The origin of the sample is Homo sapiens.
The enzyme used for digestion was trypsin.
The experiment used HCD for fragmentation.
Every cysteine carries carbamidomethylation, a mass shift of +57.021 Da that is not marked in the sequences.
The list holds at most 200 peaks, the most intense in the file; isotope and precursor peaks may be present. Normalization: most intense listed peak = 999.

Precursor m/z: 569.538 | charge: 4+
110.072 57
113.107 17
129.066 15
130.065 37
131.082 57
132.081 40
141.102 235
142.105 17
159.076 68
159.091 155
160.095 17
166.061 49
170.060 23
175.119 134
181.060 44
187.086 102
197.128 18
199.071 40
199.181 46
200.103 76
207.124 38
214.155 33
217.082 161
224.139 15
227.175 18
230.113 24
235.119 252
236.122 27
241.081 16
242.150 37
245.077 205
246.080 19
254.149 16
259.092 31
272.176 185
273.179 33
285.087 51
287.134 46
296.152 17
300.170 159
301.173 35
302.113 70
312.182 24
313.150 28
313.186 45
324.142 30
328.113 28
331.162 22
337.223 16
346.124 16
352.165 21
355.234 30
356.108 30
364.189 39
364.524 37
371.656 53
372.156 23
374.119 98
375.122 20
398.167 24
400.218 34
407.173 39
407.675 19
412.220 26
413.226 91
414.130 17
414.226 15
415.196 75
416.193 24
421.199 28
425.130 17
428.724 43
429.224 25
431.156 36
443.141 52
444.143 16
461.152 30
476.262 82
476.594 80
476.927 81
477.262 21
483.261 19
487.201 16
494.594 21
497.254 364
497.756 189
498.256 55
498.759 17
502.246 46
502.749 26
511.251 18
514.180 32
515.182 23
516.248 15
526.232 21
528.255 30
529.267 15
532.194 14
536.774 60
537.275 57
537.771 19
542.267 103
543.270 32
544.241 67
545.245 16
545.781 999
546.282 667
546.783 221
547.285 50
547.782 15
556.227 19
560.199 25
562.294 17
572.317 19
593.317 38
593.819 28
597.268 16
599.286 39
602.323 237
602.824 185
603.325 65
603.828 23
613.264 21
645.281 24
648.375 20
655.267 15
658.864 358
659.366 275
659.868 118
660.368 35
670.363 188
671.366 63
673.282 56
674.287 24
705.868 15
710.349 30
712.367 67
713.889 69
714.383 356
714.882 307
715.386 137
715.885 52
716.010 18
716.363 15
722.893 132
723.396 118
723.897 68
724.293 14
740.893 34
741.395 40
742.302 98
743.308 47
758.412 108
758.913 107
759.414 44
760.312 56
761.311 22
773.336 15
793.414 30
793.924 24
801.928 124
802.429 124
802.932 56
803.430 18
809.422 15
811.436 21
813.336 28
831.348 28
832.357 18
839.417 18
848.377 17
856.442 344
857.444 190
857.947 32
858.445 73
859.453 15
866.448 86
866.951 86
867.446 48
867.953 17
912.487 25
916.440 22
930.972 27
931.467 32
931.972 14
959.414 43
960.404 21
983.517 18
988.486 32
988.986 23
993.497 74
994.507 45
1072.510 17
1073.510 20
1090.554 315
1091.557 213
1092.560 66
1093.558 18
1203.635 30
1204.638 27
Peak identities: 545.781: y8++; 546.282: y8++ isotope; 497.254: y7++; 658.864: y10++; 714.383: y11-NH3++; 856.442: y6; 1090.554: y8; 714.882: y11-NH3++ isotope; 659.366: y10++ isotope; 235.119: int. PH; 602.323: y9++; 546.783: y8++ 2nd isotope; 1091.557: y8 isotope; 245.077: int. DE; 857.444: y6 isotope; 497.756: y7++ isotope; 670.363: y5; 272.176: a2; 602.824: y9++ isotope; 217.082: int. ES; 300.170: b2; 159.091: imm(W); 715.386: y11-NH3++ 2nd isotope; 175.119: y1; 722.893: y11++; 801.928: y13++; 802.429: y13++ isotope; 723.396: y11++ isotope; 659.868: y10++ 2nd isotope; 758.412: y12++; 758.913: y12++ isotope; 542.267: y4; 374.119: int. DEE; 742.302: b6-H2O; 413.226: y3; 866.448: y14++; 866.951: y14++ isotope; 200.103: int. AQ; 415.196: b3; 993.497: y7; 858.445: y6 2nd isotope; 302.113: int. WD; 713.889: y11-H2O++; 159.076: int. SA; 723.897: y11++ 2nd isotope; 544.241: b4; 1092.560: y8 2nd isotope; 603.325: y9++ 2nd isotope; 671.366: y5 isotope; 536.774: y8-H2O++; 110.072: imm(H); 131.082: int. SA-CO; 537.275: y8-H2O++ isotope; 673.282: b5; 760.312: b6; 802.932: y13++ 2nd isotope; 498.256: y7++ 2nd isotope; 715.885: y11-NH3++ 3rd isotope; 547.285: y8++ 3rd isotope; 867.446: y14++ 2nd isotope; 743.308: b6-H2O isotope; 287.134: int. SAQ; 199.181: int. LL-CO; 994.507: y7 isotope; 313.186: int. AQL; 759.414: y12++ 2nd isotope; 428.724: y6++; 959.414: b8; 199.071: int. ES-H2O; 364.189: y8+++; 593.317: y9-H2O++; 207.124: int. PH-CO; 242.150: int. QL; 364.524: y8+++ isotope; 431.156: int. WDE; 660.368: y10++ 3rd isotope; 301.173: b2 isotope; 400.218: int. SAQL; 214.155: int. QL-CO; 273.179: a2 isotope; 543.270: y4 isotope; 931.467: y15++ isotope; 988.486: y16++; 259.092: int. EE; 1203.635: y9; 461.152: int. DEES; 793.414: y13-NH3++; 356.108: int. DEE-H2O; 355.234: int. QLL; 710.349: b12++; 593.819: y9-H2O++ isotope; 328.113: int. EES-H2O; 831.348: b7; 421.199: int. PHW; 813.336: b7-H2O; 236.122: int. PH isotope; 1204.638: y9 isotope; 930.972: y15++; 560.199: int. WDEE; 429.224: y6++ isotope; 312.182: y2; 674.287: b5 isotope; 988.986: y16++ isotope; 603.828: y9++ 3rd isotope; 761.311: b6 isotope; 526.232: b4-H2O; 375.122: int. DEE isotope; 246.080: int. DE isotope; 803.430: y13++ 3rd isotope; 839.417: y6-NH3; 227.175: int. LL; 832.357: b7 isotope; 1093.558: y8 3rd isotope; 867.953: y14++ 3rd isotope; 498.759: y7++ 3rd isotope; 160.095: imm(W) isotope; 346.124: int. EES; 545.245: b4 isotope; 241.081: int. EE-H2O; 516.248: a4; 655.267: b5-H2O; 414.226: y3 isotope; 859.453: y6 3rd isotope; 931.972: y15++ 2nd isotope
Proposed peptide: LWDEESAQLLPHWKETHR (0.99)
Molecular formula: C103H151N29O30
Calculated monoisotopic mass: 2274.1182 Da
Precursor neutral mass: 2274.123 Da